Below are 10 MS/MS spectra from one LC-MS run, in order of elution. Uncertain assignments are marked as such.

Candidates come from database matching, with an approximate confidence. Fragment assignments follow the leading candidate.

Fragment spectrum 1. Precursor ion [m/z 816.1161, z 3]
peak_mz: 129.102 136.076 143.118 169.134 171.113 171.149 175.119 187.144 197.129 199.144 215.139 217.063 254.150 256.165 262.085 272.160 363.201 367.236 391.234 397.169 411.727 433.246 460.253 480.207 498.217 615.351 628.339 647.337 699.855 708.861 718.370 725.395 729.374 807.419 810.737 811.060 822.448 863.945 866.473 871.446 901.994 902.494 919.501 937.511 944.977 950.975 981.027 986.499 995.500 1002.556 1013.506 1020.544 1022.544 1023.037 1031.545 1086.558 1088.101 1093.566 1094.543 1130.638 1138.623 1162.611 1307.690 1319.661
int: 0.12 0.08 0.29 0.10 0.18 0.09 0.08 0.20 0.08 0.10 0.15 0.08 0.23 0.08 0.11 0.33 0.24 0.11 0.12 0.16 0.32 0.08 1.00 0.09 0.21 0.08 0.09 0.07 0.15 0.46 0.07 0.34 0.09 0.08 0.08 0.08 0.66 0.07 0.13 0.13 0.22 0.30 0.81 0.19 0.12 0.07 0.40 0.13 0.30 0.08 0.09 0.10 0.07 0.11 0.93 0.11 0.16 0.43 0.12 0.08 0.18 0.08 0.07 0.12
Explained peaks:
1031.545	y19^2+
981.027	y18^2+
272.160	b3
902.494	y16^2+ isotope
143.118	a2
254.150	b3-18
901.994	y16^2+
937.511	y17^2+
1138.623	y21^2+
171.113	b2
1088.101	y20^2+
866.473	y15^2+
129.102	y1-18
367.236	b4-18
1023.037	y19-17^2+
1002.556	y9
647.337	y6
1022.544	y19-18^2+
Potential peptides:
1. GITITSAAVTTNWKQVKNEGISK	90%
Probably co-isolated: VVGYITPDDAPPSDTPPPPEVQR (3+, m/z 816.41): y1 175.119, b2 199.144, b3 256.165, y5 628.339, y6 725.395, y7 822.448, y8 919.501, y9 1020.544, y12 1319.661

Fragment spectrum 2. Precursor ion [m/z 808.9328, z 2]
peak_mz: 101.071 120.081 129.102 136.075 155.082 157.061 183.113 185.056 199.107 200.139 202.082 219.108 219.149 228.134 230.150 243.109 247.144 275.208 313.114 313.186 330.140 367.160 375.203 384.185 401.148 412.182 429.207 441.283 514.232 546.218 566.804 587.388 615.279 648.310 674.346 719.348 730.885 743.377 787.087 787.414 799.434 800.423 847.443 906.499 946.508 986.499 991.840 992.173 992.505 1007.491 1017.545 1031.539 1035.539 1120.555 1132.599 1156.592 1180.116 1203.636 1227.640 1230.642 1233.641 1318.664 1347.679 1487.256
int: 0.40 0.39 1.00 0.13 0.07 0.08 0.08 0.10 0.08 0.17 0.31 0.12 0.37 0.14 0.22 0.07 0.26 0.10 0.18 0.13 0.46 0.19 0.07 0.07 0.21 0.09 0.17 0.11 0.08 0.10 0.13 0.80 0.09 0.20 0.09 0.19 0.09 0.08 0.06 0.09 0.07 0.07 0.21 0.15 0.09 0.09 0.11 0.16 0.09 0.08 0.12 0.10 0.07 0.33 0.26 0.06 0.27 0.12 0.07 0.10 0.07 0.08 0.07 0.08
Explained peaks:
129.102	a2
330.140	y3-17
120.081	immonium F
1120.555	y11
847.443	y8
648.310	y6
719.348	y7
1017.545	y10
730.885	y14^2+
946.508	y9
674.346	y13^2+
800.423	parent-17^2+
1233.641	y12
1347.679	y13
Potential peptides:
1. GVLNICAVKAPGFGDR	99%

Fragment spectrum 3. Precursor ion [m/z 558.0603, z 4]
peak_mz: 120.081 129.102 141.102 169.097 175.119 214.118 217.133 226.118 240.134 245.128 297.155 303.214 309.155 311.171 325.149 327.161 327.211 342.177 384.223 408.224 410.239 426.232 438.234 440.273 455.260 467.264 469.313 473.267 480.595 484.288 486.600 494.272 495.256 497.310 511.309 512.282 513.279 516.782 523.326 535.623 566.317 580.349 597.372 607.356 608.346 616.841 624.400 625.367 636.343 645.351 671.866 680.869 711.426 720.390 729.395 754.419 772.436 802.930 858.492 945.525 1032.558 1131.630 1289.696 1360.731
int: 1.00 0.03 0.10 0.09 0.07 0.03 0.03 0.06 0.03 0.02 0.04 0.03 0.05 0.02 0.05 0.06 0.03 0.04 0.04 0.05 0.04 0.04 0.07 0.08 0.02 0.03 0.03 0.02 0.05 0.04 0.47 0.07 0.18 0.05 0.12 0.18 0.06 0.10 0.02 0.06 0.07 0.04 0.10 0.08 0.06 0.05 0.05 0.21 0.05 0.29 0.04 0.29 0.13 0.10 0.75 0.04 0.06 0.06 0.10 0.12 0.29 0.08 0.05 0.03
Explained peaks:
120.081	immonium F
729.395	y14^2+
486.600	y14^3+
645.351	y12^2+
1032.558	y9
680.869	y13^2+
625.367	b7
512.282	b6
495.256	b6-17
711.426	y6
945.525	y8
511.309	y4
516.782	y9^2+
141.102	int. PA-28
597.372	a7
720.390	y14-18^2+
858.492	y7
169.097	int. PA
440.273	y3
607.356	b7-18
1131.630	y10
494.272	b6-18
175.119	y1
566.317	y10^2+
438.234	b5-17
608.346	b7-17
772.436	b8
535.623	y15^3+
802.930	y15^2+
226.118	int. PAG
325.149	b4-17
624.400	y5
1289.696	y12
616.841	y11^2+
636.343	y12-18^2+
342.177	b4
484.288	a6
426.232	int. PAGTV
671.866	y13-18^2+
754.419	b8-18
303.214	y2
214.118	int. GGV
217.133	int. FP-28
1360.731	y13
245.128	int. FP
455.260	b5
473.267	y8^2+
Potential peptides:
1. QGGVLGIFPAGTVSSFSLAHKR	99%

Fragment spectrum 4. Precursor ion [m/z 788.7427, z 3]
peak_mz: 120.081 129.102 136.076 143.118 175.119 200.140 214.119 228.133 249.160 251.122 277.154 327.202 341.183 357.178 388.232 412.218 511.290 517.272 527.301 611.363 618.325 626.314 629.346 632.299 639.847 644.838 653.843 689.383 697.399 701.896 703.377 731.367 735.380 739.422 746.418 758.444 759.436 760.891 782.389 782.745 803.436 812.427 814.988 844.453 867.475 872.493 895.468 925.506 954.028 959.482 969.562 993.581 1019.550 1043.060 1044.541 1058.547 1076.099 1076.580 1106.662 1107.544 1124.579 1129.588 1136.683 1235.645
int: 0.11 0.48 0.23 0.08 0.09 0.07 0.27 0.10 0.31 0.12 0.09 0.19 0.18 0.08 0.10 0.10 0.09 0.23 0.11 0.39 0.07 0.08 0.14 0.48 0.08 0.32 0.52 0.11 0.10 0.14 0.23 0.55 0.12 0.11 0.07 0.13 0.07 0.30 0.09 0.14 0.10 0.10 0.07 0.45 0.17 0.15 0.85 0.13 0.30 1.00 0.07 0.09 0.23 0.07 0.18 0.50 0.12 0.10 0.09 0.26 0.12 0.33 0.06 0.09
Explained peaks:
959.482	y9
895.468	b7
731.367	y7
653.843	b11^2+
1058.547	y10
632.299	y6
844.453	y8
1129.588	y11
644.838	b11-18^2+
249.160	a2
760.891	b13^2+
214.119	int. AAA
1107.544	b9
136.076	immonium Y
703.377	b12^2+
517.272	y5
1044.541	y19^2+
341.183	int. PDK
867.475	a7
629.346	y12^2+
782.745	parent-18^3+
735.380	y14^2+
120.081	immonium F
388.232	y4
412.218	int. PDKA
782.389	b6
175.119	y1
1235.645	b10
277.154	b2
511.290	int. PDKAV
357.178	y7-18^2+
626.314	int. PDKAVD
200.140	int. KA
618.325	b10^2+
Potential peptides:
1. YISDRFLPDKAVDLVDEAAAR	99%

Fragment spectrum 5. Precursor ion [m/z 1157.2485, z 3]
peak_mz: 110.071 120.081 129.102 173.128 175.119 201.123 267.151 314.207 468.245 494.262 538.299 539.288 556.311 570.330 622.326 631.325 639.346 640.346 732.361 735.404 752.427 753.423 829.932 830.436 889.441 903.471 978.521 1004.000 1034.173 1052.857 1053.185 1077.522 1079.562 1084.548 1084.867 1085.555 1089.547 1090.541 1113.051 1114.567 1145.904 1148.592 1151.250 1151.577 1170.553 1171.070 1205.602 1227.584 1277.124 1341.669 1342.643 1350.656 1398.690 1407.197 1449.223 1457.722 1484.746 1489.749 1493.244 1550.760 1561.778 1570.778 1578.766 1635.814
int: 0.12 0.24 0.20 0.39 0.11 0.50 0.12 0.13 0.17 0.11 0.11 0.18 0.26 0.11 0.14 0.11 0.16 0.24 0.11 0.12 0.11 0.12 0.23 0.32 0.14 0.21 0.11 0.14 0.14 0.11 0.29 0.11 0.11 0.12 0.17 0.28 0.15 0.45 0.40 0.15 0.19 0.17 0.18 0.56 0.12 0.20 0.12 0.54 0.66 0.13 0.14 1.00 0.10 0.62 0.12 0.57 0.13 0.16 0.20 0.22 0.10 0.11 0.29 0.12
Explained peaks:
1350.656	y25^2+
1277.124	y24^2+
1407.197	y26^2+
1457.722	y27^2+
1151.577	parent-17^3+
1227.584	y23^2+
201.123	b2
1090.541	y31^3+
1113.051	y21^2+
173.128	a2
1053.185	y30^3+ isotope
1578.766	y30^2+
556.311	b6
120.081	immonium F
129.102	y1-18
1493.244	y28^2+
539.288	b6-17
1151.250	parent-18^3+
468.245	b5-17
639.346	b7-18
1004.000	y19^2+
889.441	y16^2+
314.207	b3
1341.669	y25-18^2+
1484.746	y28-17^2+
753.423	b8-17
1170.553	y22^2+
1449.223	y27-17^2+
1205.602	y11
110.071	immonium H
494.262	y4
732.361	y6
1052.857	y30^3+
538.299	b6-18
752.427	b8-18
631.325	y5
1077.522	y20^2+
1398.690	y26-17^2+
Potential peptides:
1. SLLGNATLFVNDAFGTAHRAHASTEGVTHFAEK	98%

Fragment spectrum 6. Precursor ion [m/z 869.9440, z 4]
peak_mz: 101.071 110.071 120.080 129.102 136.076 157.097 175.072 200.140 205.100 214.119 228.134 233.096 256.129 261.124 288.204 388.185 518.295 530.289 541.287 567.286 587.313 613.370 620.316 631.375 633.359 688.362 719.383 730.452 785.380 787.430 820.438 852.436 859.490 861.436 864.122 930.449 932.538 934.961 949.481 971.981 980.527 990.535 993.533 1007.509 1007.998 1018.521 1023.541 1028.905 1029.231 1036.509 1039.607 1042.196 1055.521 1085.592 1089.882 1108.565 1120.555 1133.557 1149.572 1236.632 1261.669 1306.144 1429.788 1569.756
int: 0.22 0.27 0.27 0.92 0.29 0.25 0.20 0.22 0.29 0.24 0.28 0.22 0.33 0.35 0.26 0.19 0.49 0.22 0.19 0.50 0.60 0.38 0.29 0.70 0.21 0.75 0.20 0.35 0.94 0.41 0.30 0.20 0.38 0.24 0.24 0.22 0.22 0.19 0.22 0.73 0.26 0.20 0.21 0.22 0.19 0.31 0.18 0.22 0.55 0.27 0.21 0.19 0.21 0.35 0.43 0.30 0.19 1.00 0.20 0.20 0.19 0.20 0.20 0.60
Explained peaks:
1133.557	b10
567.286	y10^2+
820.438	y7
1108.565	b20^2+
620.316	y5
136.076	immonium Y
1036.509	y9
288.204	y2
949.481	y8
101.071	immonium Q
719.383	y6
Potential peptides:
1. EGVNYTINLEKVDKWLANGAQPSETVNSMIR	90%

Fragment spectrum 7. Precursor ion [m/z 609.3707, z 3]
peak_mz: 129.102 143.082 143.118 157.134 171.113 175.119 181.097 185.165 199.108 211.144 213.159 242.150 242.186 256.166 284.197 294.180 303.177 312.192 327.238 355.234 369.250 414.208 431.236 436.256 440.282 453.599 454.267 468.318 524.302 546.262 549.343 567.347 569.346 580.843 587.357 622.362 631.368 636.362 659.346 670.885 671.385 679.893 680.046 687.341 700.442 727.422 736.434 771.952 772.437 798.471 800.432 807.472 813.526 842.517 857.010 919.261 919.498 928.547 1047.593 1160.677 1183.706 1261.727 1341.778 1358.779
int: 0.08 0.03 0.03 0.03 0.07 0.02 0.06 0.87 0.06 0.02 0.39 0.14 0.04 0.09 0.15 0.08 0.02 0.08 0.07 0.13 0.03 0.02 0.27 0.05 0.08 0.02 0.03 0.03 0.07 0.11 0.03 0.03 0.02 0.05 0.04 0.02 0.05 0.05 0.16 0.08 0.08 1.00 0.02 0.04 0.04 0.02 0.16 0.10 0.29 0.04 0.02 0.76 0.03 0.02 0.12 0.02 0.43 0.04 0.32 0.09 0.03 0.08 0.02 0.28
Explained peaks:
679.893	y12^2+
185.165	a2
807.472	y15^2+
919.498	y8
213.159	b2
1047.593	y9
772.437	y7
1358.779	y12
431.236	y4
659.346	y6
736.434	y13^2+
284.197	b3
242.150	int. VAA
355.234	b4
857.010	y16^2+
546.262	y5
771.952	y14^2+
1160.677	y10
256.166	int. AAL
671.385	y12-17^2+
1261.727	y11
670.885	y12-18^2+
294.180	int. LPT-18
312.192	int. LPT
171.113	int. VA
524.302	y9^2+
327.238	a4
199.108	int. PT
181.097	int. PT-18
580.843	y10^2+
631.368	y11^2+
700.442	int. PTIKFL
242.186	int. IK
587.357	int. PTIKF
798.471	y15-18^2+
143.082	int. AA
143.118	int. VA-28
468.318	b5
303.177	y3
175.119	y1
622.362	y11-18^2+
211.144	int. LP
414.208	y4-17
Potential peptides:
1. IVAALPTIKFLLDQGAR	99%

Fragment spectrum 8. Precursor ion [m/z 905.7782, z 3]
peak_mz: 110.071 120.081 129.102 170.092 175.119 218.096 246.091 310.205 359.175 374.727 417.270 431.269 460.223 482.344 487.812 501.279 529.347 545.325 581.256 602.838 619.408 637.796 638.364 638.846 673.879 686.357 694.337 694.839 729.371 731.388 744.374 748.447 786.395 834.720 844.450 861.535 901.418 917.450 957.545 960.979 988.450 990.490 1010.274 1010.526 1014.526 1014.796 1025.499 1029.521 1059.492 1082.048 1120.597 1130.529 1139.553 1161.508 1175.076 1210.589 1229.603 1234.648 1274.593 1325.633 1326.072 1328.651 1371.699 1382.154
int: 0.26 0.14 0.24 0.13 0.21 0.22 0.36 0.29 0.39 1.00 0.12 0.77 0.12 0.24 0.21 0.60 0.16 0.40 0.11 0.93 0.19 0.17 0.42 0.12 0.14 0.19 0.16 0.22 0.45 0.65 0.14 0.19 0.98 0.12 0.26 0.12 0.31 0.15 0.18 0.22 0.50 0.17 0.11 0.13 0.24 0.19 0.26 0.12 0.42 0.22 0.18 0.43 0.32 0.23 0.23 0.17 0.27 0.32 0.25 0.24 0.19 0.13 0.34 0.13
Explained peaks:
786.395	y7
501.279	y4
988.450	y9
729.371	y6
1130.529	y11
1059.492	y10
359.175	b3
246.091	b2
901.418	y8
1229.603	y12
1274.593	b13
1161.508	b12
218.096	a2
175.119	y1
1328.651	y13
460.223	b4
Potential peptides:
1. NMITGAAQMDGAILVVAASDGPMPQTR	99%
Probably co-isolated: RVILHELLDDAADLESFDTVHNYIAEDQIIR (4+, m/z 906.72): b4 482.344, y4 529.347, b5 619.408, b6 748.447, y7 844.450, b7 861.535, y9 1120.597, y10 1234.648, y11 1371.699

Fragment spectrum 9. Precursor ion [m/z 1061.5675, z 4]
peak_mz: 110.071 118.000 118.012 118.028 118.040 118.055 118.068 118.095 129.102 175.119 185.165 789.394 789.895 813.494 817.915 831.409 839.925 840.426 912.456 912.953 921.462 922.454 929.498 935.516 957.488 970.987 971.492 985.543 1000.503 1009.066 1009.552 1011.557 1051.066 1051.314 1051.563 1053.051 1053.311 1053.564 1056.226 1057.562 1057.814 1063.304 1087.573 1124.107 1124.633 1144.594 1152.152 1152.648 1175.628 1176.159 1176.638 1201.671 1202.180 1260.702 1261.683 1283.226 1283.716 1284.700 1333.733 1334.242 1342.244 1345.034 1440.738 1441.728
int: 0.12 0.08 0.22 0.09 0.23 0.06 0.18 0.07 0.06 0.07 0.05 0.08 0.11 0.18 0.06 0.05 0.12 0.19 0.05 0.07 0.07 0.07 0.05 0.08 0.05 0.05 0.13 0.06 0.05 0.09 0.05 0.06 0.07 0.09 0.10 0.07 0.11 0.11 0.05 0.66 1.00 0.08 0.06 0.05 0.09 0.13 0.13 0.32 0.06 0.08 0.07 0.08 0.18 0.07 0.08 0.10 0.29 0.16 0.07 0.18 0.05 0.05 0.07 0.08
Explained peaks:
1152.648	y22^2+ isotope
840.426	b15^2+ isotope
1334.242	y25^2+ isotope
813.494	y8
1202.180	y23^2+ isotope
1152.152	y22^2+
110.071	immonium H
839.925	b15^2+
789.895	b14^2+ isotope
1283.226	y24^2+
789.394	b14^2+
1201.671	y23^2+
1333.733	y25^2+
912.953	b16-17^2+
921.462	b16^2+
175.119	y1
1440.738	b13
985.543	y10
970.987	b17^2+
185.165	a2
831.409	b15-17^2+
912.456	b16-18^2+
Potential peptides:
1. VLAMANREAQELNHTYVGTEHLLLGLIRDGDGVAGQILR	60%

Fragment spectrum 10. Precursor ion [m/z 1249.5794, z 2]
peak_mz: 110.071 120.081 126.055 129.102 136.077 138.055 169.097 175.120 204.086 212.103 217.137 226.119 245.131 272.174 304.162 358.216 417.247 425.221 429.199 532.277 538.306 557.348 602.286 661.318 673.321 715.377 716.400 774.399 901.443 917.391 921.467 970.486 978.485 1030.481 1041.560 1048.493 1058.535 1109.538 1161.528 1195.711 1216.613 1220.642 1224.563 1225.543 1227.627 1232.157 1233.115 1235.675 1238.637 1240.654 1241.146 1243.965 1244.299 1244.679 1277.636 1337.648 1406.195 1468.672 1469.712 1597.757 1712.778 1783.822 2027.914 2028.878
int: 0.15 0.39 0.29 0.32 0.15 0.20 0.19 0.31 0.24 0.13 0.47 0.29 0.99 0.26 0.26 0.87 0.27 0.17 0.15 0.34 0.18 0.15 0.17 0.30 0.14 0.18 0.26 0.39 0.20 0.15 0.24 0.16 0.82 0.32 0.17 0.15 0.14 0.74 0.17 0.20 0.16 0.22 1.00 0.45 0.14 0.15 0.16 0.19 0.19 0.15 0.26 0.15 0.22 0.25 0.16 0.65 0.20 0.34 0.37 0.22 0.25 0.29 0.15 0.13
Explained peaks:
1224.563	y10
245.131	b2
358.216	b3
978.485	y8
1109.538	y9
1337.648	y11
217.137	a2
120.081	immonium F
774.399	y6
532.277	y4
1468.672	y12
1030.481	b9
175.120	y1
661.318	y5
1783.822	y15
417.247	y3
304.162	y2
1712.778	y14
921.467	y7
901.443	b8
715.377	b6
1161.528	b10
429.199	int. LDEA
Potential peptides:
1. MLILDEADEMLDMGFLEDIER	99%

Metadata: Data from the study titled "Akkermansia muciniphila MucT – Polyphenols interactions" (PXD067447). Species sampled: Akkermansia muciniphila ATCC BAA-835. Conditions of this sample: strain: MucT (ATCC BAA-835); material: cells; medium: basal medium; treatment: vehicle control; time: 21 h. Cleavage enzyme: trypsin. MS2 spectra: HCD, acquired on Orbitrap Exploris 480.